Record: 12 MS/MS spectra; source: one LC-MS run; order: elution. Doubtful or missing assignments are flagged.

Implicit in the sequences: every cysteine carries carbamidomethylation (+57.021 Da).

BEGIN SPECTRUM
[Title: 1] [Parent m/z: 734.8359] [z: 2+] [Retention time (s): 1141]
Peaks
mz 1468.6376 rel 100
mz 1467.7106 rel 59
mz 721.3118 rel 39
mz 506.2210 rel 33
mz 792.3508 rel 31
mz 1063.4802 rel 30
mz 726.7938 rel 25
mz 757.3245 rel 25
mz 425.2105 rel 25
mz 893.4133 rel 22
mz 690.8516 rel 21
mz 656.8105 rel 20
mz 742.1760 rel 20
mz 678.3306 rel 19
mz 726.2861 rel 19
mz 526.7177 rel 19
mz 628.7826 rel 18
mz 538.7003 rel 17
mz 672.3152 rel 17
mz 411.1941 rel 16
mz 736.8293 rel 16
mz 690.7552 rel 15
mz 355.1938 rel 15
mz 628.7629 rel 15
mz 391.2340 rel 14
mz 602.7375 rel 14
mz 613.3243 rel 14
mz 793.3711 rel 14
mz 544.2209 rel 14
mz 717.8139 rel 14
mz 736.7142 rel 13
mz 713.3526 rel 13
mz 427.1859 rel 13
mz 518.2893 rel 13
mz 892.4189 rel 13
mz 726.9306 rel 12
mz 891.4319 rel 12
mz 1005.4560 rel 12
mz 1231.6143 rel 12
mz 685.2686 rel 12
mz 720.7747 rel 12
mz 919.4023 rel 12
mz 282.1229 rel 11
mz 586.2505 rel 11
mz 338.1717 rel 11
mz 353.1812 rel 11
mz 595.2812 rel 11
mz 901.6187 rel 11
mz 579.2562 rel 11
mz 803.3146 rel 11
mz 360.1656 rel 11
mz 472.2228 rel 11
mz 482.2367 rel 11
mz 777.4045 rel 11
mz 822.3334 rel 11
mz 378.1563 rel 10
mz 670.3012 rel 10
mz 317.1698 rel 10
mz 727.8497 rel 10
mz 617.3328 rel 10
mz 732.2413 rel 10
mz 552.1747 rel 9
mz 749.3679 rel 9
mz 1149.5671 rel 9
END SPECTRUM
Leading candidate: VGYSGNVATNSEDR (strong, 90%)
Calculated mass: 1467.6590 Da; Protein: Complement receptor type 2-like (LOC115167981, A0A674AVI9)
Annotated peaks: 506.22 (y4) | 721.31 (y6) | 792.35 (y7) | 1005.46 (y9)

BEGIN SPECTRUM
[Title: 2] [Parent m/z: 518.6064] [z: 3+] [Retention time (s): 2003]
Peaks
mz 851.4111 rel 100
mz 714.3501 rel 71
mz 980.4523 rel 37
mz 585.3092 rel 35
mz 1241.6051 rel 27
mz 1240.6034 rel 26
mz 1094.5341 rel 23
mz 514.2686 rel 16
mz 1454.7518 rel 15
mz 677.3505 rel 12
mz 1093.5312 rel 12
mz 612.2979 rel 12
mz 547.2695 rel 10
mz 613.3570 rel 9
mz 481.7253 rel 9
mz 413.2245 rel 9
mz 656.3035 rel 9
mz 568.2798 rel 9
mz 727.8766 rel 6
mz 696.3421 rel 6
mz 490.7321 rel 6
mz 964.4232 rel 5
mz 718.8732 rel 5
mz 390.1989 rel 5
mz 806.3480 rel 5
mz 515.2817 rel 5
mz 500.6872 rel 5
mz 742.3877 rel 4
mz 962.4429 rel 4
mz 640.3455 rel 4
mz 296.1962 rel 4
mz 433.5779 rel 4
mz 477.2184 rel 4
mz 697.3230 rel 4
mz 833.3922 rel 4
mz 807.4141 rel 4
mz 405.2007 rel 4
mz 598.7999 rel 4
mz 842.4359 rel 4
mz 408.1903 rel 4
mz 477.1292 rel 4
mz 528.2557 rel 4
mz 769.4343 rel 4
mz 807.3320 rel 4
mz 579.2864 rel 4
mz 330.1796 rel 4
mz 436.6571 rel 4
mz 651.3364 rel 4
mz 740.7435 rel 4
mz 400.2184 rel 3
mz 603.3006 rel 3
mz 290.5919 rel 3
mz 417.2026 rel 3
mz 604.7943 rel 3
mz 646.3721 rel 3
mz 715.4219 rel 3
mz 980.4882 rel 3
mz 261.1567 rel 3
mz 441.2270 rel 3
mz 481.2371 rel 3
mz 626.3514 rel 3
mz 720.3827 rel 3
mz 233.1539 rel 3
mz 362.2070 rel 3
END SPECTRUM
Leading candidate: VTLFLEHEATTHR (very strong, 99%)
Calculated mass: 1552.7998 Da
Annotated peaks: 261.16 (int LF) | 296.20 (b3-H2O) | 362.21 (int TLF) | 390.20 (int FLE) | 413.22 (y3) | 417.20 (y7-H2O++) | 481.73 (y8-H2O++) | 490.73 (y8++) | 514.27 (y4) | 547.27 (y9++) | 568.28 (y5-NH3) | 585.31 (y5) | 612.30 (y10-NH3++) | 677.35 (y11++) | 696.34 (y6-H2O) | 697.32 (y6-NH3) | 714.35 (y6) | 718.87 (y12-H2O++) | 727.88 (y12++) | 833.39 (y7-H2O) | 851.41 (y7) | 962.44 (y8-H2O) | 980.45 (y8) | 1093.53 (y9) | 1240.60 (y10) | 1241.61 (y10 isotope) | 1454.75 (y12)

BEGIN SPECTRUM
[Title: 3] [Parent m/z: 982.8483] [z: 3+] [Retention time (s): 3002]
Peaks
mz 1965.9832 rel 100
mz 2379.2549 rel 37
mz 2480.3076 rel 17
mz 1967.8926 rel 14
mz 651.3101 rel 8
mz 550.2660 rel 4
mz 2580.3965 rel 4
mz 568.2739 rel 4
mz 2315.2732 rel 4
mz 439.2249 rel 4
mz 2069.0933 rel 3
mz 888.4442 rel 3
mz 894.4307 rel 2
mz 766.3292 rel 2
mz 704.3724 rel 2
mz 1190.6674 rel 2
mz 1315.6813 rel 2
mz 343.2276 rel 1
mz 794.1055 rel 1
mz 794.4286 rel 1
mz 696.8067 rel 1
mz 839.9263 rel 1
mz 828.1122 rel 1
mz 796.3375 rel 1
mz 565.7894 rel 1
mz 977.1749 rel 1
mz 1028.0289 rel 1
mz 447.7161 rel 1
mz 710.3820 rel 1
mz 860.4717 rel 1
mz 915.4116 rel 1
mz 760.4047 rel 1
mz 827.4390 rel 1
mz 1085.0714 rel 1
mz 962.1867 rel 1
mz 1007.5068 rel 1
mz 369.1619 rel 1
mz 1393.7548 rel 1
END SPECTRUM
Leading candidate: YGFVTPLTSM(ox)VVTKPQGETSQVAHKPK (weak, 60%); else another sequence or form (weak, 40%)
Annotated peaks: 550.27 (b5-H2O) | 568.27 (b5) | 760.40 (b7-H2O) | 860.47 (y24+++) | 977.17 (prec-NH3+++) | 1085.07 (y20++) | 2315.27 (y22-CH4SO) | 2379.25 (y22) | 2480.31 (y23)
Further peaks fit a co-eluting peptide: GGSTGSTGGLLAIKDPDTYR [z=2] - 651.31 (y5) | 888.44 (b11) | 894.43 (y7) | 1315.68 (b15)

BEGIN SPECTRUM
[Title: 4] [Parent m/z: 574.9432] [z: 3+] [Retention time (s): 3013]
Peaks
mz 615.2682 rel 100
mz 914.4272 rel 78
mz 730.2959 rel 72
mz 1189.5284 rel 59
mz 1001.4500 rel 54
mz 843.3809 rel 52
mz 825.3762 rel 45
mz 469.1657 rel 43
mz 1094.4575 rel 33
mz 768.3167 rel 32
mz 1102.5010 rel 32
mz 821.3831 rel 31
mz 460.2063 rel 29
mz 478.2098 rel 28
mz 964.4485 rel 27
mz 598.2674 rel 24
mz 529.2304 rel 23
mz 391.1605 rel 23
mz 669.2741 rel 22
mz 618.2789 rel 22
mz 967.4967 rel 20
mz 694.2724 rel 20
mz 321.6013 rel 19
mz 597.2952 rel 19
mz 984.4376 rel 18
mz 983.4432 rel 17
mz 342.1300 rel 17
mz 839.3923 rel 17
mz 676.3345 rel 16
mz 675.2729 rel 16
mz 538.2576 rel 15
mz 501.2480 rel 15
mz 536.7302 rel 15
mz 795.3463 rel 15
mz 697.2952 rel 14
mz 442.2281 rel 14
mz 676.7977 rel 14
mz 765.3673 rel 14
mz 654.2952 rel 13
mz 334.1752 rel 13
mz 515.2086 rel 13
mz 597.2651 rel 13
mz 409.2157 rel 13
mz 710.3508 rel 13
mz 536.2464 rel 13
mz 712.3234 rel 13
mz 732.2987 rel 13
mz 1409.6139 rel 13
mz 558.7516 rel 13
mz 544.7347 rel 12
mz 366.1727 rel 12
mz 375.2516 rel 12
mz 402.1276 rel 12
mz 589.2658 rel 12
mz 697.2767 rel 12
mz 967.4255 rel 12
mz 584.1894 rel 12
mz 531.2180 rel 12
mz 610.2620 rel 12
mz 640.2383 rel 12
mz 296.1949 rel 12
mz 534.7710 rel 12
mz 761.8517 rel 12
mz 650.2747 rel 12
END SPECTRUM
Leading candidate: SLLGYSTSALDHTDDK (very strong, 99%)
Calculated mass: 1721.8108 Da; Protein: C3/C5 convertase (nudt8, A0A673ZXK2)
Annotated peaks: 296.19 (b3-H2O) | 334.18 (int LGY) | 366.17 (int LDH) | 460.21 (y4-H2O) | 469.17 (int DHTD) | 478.21 (y4) | 597.27 (y5-H2O) | 615.27 (y5) | 676.80 (y12++) | 730.30 (y6) | 761.85 (y14++) | 825.38 (y7-H2O) | 843.38 (y7) | 914.43 (y8) | 983.44 (y9-H2O) | 1001.45 (y9) | 1102.50 (y10) | 1189.53 (y11) | 1409.61 (y13)

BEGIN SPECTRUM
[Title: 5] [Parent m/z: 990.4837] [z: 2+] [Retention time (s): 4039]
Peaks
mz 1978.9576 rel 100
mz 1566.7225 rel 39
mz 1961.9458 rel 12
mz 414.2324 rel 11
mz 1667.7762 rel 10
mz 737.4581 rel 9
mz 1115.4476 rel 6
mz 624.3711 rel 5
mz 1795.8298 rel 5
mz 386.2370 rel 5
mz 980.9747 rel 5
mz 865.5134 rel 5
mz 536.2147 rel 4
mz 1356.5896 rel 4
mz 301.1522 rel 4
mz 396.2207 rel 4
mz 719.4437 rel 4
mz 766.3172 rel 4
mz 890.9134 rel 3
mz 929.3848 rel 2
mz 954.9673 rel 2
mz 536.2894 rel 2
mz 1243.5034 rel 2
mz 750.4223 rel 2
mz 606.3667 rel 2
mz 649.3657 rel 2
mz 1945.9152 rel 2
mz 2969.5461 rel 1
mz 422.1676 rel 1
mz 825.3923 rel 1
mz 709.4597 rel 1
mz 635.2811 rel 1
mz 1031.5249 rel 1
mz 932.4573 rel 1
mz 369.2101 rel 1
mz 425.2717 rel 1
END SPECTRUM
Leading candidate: AIGATPLIQGEYMVNCDK (very strong, 99%)
Calculated mass: 1978.9492 Da
Annotated peaks: 386.24 (a5) | 396.22 (b5-H2O) | 414.23 (b5) | 422.17 (y3) | 425.27 (int TPLI) | 536.21 (y4) | 606.37 (b7-H2O) | 624.37 (b7) | 635.28 (y5) | 709.46 (a8) | 719.44 (b8-H2O) | 737.46 (b8) | 766.32 (y6) | 825.39 (y14-H2O++) | 865.51 (b9) | 929.38 (y7) | 954.97 (y17++) | 1115.45 (y9) | 1243.50 (y10) | 1356.59 (y11) | 1566.72 (y13) | 1667.78 (y14) | 1795.83 (y16)

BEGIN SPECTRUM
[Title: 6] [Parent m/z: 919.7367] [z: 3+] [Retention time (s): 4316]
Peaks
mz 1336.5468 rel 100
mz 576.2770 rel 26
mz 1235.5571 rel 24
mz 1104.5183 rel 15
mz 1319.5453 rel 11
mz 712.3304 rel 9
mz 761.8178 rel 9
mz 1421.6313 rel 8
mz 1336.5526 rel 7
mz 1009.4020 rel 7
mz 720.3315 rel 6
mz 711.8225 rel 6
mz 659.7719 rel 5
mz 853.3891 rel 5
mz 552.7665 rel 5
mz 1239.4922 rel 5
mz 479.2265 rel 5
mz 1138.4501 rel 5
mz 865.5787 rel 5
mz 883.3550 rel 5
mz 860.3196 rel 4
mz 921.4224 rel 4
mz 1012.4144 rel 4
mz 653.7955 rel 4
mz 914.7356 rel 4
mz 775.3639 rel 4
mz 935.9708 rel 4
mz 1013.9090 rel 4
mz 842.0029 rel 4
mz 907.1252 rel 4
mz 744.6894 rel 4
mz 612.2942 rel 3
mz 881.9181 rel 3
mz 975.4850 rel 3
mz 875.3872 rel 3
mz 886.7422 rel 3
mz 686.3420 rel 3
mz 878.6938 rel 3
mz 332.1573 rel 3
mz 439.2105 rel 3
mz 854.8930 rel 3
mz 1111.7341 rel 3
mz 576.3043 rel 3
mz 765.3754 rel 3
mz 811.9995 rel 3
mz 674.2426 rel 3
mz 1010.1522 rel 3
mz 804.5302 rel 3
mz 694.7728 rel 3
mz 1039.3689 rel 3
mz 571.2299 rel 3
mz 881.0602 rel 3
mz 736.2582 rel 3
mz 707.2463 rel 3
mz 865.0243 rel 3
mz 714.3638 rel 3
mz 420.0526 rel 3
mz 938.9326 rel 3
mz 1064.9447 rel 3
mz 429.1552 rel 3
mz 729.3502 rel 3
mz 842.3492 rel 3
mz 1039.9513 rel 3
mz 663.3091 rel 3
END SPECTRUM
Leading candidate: YPLDSQATVEMWPTECEGSPACTK (very strong, 99%)
Calculated mass: 2756.1768 Da
Annotated peaks: 332.16 (y6++) | 479.23 (y4) | 612.29 (int PLDSQA) | 659.77 (y12-H2O++) | 663.31 (y6) | 674.24 (int PTECEG) | 720.33 (y7) | 761.82 (y13++) | 775.36 (b7) | 883.36 (y15-NH3++) | 975.49 (b9) | 1009.40 (y9) | 1104.52 (b10) | 1138.45 (y10) | 1235.56 (b11) | 1239.49 (y11) | 1336.55 (y12) | 1421.63 (b12)

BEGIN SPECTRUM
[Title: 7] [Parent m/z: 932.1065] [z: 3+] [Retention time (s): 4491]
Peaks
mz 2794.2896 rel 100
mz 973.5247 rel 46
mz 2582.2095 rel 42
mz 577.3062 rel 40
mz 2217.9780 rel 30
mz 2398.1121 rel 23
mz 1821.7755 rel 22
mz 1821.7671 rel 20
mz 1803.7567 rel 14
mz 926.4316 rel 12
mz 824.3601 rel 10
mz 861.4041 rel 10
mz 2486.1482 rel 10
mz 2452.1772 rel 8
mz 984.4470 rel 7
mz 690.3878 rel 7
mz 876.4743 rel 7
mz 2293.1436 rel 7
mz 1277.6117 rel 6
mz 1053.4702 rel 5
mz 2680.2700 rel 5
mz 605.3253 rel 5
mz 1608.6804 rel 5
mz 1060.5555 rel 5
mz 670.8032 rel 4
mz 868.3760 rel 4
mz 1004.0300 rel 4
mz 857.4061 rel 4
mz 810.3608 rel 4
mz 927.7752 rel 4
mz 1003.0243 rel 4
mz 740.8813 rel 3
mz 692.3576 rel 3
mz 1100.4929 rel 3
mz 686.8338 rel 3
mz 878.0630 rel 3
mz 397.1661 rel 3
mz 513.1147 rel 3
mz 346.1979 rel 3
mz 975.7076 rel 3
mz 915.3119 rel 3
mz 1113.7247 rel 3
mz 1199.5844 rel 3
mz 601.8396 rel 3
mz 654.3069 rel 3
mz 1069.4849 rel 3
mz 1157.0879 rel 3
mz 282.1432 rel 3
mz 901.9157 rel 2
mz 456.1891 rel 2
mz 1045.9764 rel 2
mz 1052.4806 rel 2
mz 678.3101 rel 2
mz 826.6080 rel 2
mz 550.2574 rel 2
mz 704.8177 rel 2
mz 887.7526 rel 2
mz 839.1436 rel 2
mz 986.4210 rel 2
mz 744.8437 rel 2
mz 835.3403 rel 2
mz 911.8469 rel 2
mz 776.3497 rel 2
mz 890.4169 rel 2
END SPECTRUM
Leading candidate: DPPSPPVHPEETGFCSSPWIPYAAR (strong, 90%)
Calculated mass: 2793.2857 Da
Annotated peaks: 282.14 (a3) | 397.17 (b4) | 577.31 (y5) | 654.31 (y11++) | 670.80 (b13++) | 690.39 (y6) | 824.36 (b15++) | 861.40 (y23+++) | 876.47 (y7) | 926.43 (prec-NH3+++) | 973.52 (y8) | 984.45 (y17++) | 1060.56 (y9) | 1100.49 (b20-H2O++) | 1199.58 (y21++) | 1803.76 (b17-H2O) | 1821.78 (b17) | 2217.98 (b20) | 2398.11 (y21) | 2582.21 (y23) | 2794.29 (prec)

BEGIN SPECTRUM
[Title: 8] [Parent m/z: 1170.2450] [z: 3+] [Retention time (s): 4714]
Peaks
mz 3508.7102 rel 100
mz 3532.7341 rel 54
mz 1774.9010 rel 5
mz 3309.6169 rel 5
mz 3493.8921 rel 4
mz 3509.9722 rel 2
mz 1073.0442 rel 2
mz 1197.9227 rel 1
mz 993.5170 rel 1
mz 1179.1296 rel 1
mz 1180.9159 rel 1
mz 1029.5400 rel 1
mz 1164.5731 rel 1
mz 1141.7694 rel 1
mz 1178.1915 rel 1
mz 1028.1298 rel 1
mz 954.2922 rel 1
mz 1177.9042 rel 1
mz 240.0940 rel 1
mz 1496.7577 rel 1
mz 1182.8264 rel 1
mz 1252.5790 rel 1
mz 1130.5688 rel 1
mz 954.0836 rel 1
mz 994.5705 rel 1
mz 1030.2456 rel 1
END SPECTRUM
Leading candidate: EAGPYQVELTYDSAPIPGSPFKPTAYPPTDATK (weak, 60%); else another sequence or form (weak, 40%)
Annotated peaks: 240.09 (b3-H2O) | 1164.57 (prec-NH3+++) | 1774.90 (y17) | 3508.71 (prec)

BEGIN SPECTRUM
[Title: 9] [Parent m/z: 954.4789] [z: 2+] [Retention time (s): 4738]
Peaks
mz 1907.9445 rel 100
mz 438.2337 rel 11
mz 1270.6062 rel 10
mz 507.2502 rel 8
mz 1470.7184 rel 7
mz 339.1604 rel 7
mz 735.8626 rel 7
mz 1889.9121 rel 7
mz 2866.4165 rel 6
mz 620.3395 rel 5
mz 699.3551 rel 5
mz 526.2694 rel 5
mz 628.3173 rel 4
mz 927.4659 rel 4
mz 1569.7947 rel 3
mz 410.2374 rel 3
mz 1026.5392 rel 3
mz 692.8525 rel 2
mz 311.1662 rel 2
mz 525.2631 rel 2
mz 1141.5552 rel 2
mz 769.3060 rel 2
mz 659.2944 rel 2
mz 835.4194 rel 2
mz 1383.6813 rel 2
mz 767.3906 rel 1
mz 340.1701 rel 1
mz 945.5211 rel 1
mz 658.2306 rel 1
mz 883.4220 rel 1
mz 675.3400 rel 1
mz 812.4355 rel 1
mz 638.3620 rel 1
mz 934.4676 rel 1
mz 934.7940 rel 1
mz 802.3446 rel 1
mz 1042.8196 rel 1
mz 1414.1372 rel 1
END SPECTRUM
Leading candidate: (pyro)-QQVVSIEDVDLATGHWK (very strong, 99%)
Calculated mass: 1906.9425 Da
Annotated peaks: 311.17 (a3) | 339.16 (b3) | 410.24 (a4) | 438.23 (b4) | 507.25 (b5-H2O) | 525.26 (b5) | 620.34 (b6-H2O) | 628.32 (y5) | 638.36 (b6) | 699.36 (y6) | 735.86 (y13++) | 767.39 (b7) | 812.44 (y7) | 927.47 (y8) | 1026.54 (y9) | 1141.56 (y10) | 1270.61 (y11) | 1383.68 (y12) | 1470.72 (y13) | 1569.79 (y14) | 1907.94 (prec)

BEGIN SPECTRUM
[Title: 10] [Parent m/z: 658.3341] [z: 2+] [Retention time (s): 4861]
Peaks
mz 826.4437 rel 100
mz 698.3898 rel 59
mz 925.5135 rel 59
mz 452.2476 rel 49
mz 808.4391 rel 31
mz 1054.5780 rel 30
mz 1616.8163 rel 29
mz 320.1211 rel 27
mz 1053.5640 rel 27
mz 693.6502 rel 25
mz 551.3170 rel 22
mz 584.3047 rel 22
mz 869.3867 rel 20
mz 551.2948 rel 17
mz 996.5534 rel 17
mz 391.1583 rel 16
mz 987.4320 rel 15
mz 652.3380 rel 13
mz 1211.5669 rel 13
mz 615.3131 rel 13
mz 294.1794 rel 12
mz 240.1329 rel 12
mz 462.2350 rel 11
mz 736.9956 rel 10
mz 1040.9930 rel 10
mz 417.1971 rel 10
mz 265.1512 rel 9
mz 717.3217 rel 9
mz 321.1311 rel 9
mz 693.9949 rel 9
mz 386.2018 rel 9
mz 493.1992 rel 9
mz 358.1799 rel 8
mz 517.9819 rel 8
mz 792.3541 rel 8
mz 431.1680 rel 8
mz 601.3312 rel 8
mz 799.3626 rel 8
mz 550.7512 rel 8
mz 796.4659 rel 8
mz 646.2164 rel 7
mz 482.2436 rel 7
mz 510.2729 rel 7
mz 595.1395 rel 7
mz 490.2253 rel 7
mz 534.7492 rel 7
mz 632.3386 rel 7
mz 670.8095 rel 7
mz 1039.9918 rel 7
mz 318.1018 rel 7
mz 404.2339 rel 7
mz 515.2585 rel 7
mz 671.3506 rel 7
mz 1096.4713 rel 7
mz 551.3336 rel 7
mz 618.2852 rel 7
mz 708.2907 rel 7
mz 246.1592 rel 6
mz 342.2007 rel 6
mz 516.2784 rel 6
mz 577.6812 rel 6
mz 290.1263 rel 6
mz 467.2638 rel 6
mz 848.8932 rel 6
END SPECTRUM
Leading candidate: DFGAVQFVSAFK (very strong, 99%)
Calculated mass: 1314.6608 Da
Annotated peaks: 294.18 (y2) | 320.12 (b3) | 391.16 (b4) | 452.25 (y4) | 462.24 (a5) | 490.23 (b5) | 551.32 (y5) | 618.29 (b6) | 698.39 (y6) | 808.44 (y7-H2O) | 826.44 (y7) | 925.51 (y8) | 996.55 (y9) | 1053.56 (y10)

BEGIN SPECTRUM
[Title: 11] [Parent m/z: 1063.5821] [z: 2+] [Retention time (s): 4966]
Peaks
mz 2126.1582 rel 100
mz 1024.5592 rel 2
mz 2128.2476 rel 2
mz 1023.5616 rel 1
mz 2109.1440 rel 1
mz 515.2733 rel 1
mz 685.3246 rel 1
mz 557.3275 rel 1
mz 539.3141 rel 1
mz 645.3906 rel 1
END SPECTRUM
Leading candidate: LTSALAAQFSIPIKFEYAR (weak, 60%); else another sequence or form (weak, 40%)
Annotated peaks: 539.31 (b6-H2O) | 557.33 (b6) | 685.32 (y5) | 1023.56 (y8) | 1024.56 (y8 isotope) | 2126.16 (prec)

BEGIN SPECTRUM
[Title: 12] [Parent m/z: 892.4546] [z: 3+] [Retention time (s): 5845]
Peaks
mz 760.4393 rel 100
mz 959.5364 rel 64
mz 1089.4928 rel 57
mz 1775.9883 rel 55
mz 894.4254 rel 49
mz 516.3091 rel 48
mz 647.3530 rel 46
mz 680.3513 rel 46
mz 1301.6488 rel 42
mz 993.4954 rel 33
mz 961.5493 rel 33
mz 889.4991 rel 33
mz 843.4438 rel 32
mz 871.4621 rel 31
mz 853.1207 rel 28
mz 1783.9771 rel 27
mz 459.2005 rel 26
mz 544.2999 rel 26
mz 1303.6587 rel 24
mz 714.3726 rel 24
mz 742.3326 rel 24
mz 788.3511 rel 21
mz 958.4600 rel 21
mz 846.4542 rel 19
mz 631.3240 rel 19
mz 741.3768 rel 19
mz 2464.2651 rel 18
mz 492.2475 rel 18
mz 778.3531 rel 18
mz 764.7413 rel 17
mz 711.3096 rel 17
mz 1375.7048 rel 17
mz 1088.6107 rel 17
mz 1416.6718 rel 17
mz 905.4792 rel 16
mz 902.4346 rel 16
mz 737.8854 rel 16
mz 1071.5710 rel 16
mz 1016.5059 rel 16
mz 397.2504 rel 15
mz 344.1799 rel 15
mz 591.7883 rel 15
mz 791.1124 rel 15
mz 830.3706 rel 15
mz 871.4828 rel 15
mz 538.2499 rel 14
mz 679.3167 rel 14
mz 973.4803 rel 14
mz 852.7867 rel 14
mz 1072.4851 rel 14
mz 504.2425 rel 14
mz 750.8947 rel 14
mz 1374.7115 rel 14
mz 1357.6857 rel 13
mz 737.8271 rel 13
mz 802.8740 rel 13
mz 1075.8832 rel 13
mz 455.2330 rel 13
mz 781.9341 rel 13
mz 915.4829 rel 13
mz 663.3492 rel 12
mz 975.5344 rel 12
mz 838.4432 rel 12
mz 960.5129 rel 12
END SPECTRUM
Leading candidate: TLEDPWSIM(ox)LVASEQAQLMANLAK (strong, 90%)
Calculated mass: 2674.3346 Da
Annotated peaks: 344.18 (b3) | 459.20 (b4) | 516.31 (y5) | 538.25 (b5-H2O) | 544.30 (y10++) | 647.35 (y6) | 742.33 (b6) | 760.44 (y7) | 871.46 (y8-NH3) | 915.48 (y17-NH3++) | 959.54 (y9) | 1089.49 (b9) | 1301.65 (b11) | 1303.66 (y12) | 1357.69 (y13-NH3) | 1374.71 (y13) | 1375.70 (y13 isotope)

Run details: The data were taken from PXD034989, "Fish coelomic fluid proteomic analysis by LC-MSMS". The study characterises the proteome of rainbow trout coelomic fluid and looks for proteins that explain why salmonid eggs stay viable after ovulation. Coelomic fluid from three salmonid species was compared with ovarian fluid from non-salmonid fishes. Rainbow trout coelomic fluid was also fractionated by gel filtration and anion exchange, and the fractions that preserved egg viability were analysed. The proteins had been digested by trypsin. MS used: timsTOF Pro.